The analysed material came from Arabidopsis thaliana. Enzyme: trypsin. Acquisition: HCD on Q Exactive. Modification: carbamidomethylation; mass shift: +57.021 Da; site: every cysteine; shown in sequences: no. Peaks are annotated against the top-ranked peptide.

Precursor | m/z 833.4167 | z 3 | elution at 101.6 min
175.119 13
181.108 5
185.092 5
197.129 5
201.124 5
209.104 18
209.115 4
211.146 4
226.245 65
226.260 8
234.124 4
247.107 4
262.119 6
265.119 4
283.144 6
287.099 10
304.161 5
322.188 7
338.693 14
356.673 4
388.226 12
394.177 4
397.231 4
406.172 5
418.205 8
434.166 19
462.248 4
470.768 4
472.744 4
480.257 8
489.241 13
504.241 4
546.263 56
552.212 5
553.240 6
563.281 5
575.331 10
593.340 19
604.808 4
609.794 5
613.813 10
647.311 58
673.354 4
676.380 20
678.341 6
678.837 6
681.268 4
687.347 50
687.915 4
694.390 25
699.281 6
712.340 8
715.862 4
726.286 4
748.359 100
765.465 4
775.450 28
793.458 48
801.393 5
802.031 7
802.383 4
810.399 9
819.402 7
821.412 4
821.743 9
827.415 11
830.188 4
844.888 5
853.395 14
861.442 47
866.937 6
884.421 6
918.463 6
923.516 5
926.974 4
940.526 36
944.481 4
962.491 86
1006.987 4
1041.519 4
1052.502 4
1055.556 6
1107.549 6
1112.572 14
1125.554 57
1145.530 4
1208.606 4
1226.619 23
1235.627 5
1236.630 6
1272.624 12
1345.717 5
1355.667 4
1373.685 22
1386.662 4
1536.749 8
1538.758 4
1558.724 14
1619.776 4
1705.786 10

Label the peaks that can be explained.
mz,ion
175.119,y1+
304.161,y2+
418.205,y3+
489.241,y4+
546.263,y5+
647.311,y6+
748.359,y7+
861.442,y8+
962.491,y9+
1125.554,y10+
563.281,y10++
1272.624,y11+
1386.662,y12+
1558.724,y14+
1705.786,y15+
853.395,y15++
209.104,b2+
322.188,b3+
480.257,b5+
593.340,b6+
694.390,b7+
793.458,b8+
397.231,b8++
940.526,b9+
470.768,b9++
1055.556,b10+
1112.572,b11+
1226.619,b12+
613.813,b12++
1373.685,b13+
687.347,b13++
1536.749,b14+
819.402,b15++
265.119,y5-NH3++
944.481,y9-H2O+
472.744,y9-H2O++
1107.549,y10-H2O+
844.888,y15-NH3++
462.248,b5-H2O+
575.331,b6-H2O+
676.380,b7-H2O+
338.693,b7-H2O++
775.450,b8-H2O+
388.226,b8-H2O++
1208.606,b12-H2O+
604.808,b12-H2O++
1355.667,b13-H2O+
678.341,b13-H2O++
678.837,b13-NH3++
1619.776,b15-H2O+
810.399,b15-H2O++
866.937,b16-H2O++
181.108,a2+
765.465,a8+
827.415,precursor-H2O+++
201.124,internal TV
234.124,internal NF-CO
262.119,internal NF
287.099,internal N[Deamidated]GN
434.166,internal FN[Deamidated]GN

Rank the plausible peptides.
HALGTITVFN[Deamidated]GNFYTLTTGANER (prob. 0.99)

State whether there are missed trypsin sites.
None were missed.